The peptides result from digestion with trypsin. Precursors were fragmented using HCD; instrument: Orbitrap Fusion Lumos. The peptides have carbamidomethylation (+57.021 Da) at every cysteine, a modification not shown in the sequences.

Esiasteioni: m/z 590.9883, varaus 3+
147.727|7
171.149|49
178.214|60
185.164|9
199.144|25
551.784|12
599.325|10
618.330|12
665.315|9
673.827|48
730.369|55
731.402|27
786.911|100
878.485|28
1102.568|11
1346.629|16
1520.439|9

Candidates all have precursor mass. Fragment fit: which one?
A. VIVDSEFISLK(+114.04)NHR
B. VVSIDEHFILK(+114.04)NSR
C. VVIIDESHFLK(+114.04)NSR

Answer: C
How many b and y ions does each candidate match? 1 for A, 4 for B and 10 for C.

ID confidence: very high
Assigned peaks:
* 618.33 = y4
* 731.40 = y5
* 878.49 = y6
* 1102.57 = y8
* 551.78 = y8^2+
* 1346.63 = y10
* 673.83 = y10^2+
* 730.37 = y11^2+
* 786.91 = y12^2+
* 199.14 = b2
* 665.32 = y10-NH3^2+
* 171.15 = a2